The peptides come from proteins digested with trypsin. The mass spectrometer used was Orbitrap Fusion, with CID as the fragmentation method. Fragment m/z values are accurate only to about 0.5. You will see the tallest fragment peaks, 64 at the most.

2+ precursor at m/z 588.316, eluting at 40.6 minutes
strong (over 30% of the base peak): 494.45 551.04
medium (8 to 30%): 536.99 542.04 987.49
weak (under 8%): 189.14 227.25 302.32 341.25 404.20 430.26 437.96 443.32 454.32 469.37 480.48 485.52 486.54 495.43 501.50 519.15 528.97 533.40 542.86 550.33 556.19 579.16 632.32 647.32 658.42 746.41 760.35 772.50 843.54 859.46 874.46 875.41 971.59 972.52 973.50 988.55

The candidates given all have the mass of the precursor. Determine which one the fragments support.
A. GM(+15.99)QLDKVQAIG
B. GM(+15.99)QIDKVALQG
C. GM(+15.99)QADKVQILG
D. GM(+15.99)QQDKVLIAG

Result: C, GM(+15.99)QADKVQILG. Looking at matched b and y ions, we get 7 for A, 7 for B, 17 for C and 4 for D.

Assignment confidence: near certain
Interpreted peaks: 551.04 (b10++ or y10-H2O++); 494.45 (b9++); 987.49 (b9+); 542.04 (b10-H2O++); 988.55 (b9+ M+1); 874.46 (b8+); 519.15 (b5+); 746.41 (b7+); 875.41 (b8+ M+1); 302.32 (y3+); 189.14 (y2+); 647.32 (b6+); 430.26 (y4+); 404.20 (b4+)